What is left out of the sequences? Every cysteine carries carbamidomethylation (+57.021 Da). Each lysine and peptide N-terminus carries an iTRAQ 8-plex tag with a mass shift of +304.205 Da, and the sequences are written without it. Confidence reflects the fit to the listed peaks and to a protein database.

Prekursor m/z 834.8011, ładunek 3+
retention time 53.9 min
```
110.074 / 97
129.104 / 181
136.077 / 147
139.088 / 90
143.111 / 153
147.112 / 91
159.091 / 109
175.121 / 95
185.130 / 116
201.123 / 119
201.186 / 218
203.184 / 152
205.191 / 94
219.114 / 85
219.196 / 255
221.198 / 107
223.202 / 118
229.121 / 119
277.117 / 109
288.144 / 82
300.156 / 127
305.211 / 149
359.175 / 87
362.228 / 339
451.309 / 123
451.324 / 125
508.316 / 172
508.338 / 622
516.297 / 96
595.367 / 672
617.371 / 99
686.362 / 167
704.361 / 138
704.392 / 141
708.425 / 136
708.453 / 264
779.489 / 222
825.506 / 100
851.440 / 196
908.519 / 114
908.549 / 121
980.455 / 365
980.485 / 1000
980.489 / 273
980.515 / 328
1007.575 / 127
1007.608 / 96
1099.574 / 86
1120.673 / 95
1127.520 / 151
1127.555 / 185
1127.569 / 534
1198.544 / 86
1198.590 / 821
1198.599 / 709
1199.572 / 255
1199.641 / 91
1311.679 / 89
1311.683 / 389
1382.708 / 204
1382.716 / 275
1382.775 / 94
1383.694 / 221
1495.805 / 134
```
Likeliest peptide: GPGTSFEFALAIVEALSGK
Probability correct: 0.99
Lower-ranked matches: nothing close
Modified residues: only the fixed ones
Formula: C101[13C]14H184N26[15N]2O33
Theoretical neutral mass: 2501.3991 Da
Matched intensity: 42%
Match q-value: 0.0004
Source protein: DJ-1/PfpI domain-containing protein (PARK7, A0ABI7ZWL6)
Location: 137-155
Species: Felis catus
Explained peaks: VEA internal at 300.156; tag ion at 305.211; b1 at 362.228; y1 at 451.324; y2 at 508.338; y3 at 595.367; b5 at 704.392; y4 at 708.453; y5 at 779.489; b6 at 851.440; y6 at 908.549; b7 at 980.489; y7 at 1007.608; a8 at 1099.574; y8 at 1120.673; b8 at 1127.569; b9 at 1198.599; b10 at 1311.683; b11 at 1382.716; b12 at 1495.805

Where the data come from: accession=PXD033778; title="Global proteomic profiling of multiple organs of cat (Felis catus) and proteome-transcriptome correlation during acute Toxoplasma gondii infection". Organism(s): Felis catus. Conditions of this sample: time: 7 days post-infection. Protease: trypsin. Analysis was carried out on TripleTOF 5600.